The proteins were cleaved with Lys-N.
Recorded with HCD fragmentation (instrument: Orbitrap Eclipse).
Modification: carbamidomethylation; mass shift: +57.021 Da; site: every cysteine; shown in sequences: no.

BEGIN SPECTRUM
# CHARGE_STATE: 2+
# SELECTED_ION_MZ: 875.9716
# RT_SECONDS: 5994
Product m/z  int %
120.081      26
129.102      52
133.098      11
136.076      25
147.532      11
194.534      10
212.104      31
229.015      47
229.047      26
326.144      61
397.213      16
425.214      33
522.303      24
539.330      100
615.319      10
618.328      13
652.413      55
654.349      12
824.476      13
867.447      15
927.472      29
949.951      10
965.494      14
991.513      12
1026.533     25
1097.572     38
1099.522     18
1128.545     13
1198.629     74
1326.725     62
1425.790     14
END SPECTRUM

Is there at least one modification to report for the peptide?
No modifications to list.

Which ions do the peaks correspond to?
212.104: b2
326.144: b3
425.214: b4
522.303: y5-NH3
539.330: y5
652.413: y6
654.349: b6
824.476: b8
867.447: prec-NH3 2+
927.472: y8
1026.533: y9
1097.572: y10
1099.522: b10
1198.629: y11
1326.725: y12
1425.790: y13

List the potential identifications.
PNNVKTAVCDIPPRGL
Confidence in the match: probable, 90%
Alternative assignments: none

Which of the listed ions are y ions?
y5, y6, y8, y9, y10, y11, y12 and y13.